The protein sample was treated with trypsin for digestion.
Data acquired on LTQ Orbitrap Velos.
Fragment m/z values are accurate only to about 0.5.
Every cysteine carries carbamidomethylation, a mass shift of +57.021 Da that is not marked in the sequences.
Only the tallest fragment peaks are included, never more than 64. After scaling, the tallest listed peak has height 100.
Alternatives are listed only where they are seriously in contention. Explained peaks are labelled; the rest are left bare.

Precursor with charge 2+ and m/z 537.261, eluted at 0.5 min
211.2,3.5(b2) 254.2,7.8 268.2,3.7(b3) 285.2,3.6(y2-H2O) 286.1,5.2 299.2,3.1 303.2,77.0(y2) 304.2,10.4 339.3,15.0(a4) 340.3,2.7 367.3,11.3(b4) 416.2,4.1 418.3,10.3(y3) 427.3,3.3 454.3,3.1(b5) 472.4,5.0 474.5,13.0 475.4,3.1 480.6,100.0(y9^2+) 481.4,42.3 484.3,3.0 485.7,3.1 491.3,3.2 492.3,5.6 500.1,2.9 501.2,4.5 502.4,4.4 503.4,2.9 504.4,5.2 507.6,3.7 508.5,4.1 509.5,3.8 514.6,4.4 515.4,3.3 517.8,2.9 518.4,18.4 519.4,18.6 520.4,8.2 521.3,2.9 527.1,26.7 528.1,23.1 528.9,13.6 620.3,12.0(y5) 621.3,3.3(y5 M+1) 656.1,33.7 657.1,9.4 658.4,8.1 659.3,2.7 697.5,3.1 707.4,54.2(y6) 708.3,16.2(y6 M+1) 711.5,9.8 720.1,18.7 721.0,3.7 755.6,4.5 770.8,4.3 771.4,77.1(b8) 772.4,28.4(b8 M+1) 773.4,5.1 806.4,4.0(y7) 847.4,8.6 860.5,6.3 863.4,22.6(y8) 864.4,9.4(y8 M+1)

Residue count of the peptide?
10 residues.

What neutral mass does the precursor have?
1072.507 Da; that is (m/z − 1.00728) times 2.

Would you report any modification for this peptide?
No modifications to list.

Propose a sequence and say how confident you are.
1) LPGVSSDDQR 0.99

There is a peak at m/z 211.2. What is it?
What appears at m/z 211.2 is b2, namely the first 2 residues (LP), charge 1+.